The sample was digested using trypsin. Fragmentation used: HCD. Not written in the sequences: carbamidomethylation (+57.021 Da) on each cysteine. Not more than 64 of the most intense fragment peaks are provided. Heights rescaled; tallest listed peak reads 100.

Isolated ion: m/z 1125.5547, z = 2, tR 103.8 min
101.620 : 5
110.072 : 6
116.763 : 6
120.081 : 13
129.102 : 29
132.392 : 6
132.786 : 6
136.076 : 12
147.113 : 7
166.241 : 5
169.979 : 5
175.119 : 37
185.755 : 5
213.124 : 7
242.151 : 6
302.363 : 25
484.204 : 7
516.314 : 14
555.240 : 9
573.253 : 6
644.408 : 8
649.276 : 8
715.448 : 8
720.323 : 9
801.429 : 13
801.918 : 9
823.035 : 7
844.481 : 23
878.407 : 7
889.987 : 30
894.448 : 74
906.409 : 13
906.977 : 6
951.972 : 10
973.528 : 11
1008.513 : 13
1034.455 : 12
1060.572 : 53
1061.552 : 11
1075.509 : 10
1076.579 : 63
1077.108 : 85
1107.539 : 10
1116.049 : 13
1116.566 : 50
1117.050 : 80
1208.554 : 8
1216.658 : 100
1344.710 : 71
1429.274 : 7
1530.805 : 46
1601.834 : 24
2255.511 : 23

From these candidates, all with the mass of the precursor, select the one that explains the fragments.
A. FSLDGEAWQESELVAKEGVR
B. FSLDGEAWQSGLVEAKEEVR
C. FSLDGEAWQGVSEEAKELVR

Answer: C (FSLDGEAWQGVSEEAKELVR).

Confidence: 99%
Fragment annotation:
imm F	120.081
y1	175.119
y4	516.314
y5	644.408
b6	649.276
y6	715.448
b7	720.323
y14++	801.429
y7	844.481
a8	878.407
y16++	894.448
b8	906.409
y17++	951.972
y8	973.528
y18++	1008.513
b9	1034.455
y9	1060.572
precursor-H2O++	1116.566
precursor-NH3++	1117.050
y11	1216.658
y12	1344.710
y13	1530.805
y14	1601.834